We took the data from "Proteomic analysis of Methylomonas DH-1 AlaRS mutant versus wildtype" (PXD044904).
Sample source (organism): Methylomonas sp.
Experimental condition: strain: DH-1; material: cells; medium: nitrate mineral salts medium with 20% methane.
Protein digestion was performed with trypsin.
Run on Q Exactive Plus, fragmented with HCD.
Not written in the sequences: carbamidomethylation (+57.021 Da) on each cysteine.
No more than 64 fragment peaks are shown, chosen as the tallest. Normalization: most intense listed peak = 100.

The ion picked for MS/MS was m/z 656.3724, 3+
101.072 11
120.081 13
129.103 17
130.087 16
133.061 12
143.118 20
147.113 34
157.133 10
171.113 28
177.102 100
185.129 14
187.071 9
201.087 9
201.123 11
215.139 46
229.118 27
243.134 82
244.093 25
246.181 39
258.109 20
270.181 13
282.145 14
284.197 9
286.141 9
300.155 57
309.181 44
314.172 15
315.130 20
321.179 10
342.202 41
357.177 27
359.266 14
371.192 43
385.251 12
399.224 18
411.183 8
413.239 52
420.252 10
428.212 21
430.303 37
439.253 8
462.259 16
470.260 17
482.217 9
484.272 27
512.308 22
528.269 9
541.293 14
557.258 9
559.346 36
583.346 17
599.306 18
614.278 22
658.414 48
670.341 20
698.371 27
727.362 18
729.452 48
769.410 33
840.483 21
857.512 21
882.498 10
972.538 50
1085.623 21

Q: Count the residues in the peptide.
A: Residue count: 19.

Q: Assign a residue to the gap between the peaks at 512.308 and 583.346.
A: The gap comes to 71.038. The residue that fits is alanine (A), residue mass 71.037.

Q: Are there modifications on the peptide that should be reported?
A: No, nothing to report.

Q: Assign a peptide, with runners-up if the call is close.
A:
1) IEVAVADALLDQAVEAIVK, probability 99%

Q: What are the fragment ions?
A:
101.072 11 immonium Q
120.081 13 none
129.103 17 y1-H2O
130.087 16 y1-NH3
133.061 12 none
143.118 20 int(VA-CO)
147.113 34 y1
157.133 10 int(AL-CO)
171.113 28 int(VA)
177.102 100 none
185.129 14 int(AL)
187.071 9 int(AD)
201.087 9 int(EA)
201.123 11 int(EV-CO)
215.139 46 a2
229.118 27 int(EV)
243.134 82 b2
244.093 25 int(DQ)
246.181 39 y2
258.109 20 int(ADA)
270.181 13 int(VAV)
282.145 14 int(EVA-H2O)
284.197 9 int(AIV)
286.141 9 int(VAD)
300.155 57 int(EVA)
309.181 44 none
314.172 15 int(EAI)
315.130 20 int(DQA)
321.179 10 none
342.202 41 b3
357.177 27 int(LDQ)
359.266 14 y3
371.192 43 int(ADAL)
385.251 12 none
399.224 18 int(EVAV)
411.183 8 none
413.239 52 b4
420.252 10 y8-H2O 2+
428.212 21 int(LDQA)
430.303 37 y4
439.253 8 none
462.259 16 none
470.260 17 int(LLDQ)
482.217 9 none
484.272 27 none
512.308 22 b5
528.269 9 none
541.293 14 none
557.258 9 none
559.346 36 y5
583.346 17 b6
599.306 18 none
614.278 22 none
658.414 48 y6
670.341 20 none
698.371 27 b7
727.362 18 none
729.452 48 y7
769.410 33 b8
840.483 21 y8-NH3
857.512 21 y8
882.498 10 b9
972.538 50 y9
1085.623 21 y10

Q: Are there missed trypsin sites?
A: There are none.

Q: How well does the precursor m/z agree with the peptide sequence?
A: The calculated m/z comes out at 656.3735, for an error of -1.7 ppm.

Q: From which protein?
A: Transcriptional regulator (A1355_17920, A0A177PCM6, Methylomonas koyamae), residues 61 to 79 (other genes whose proteins hold it: 1).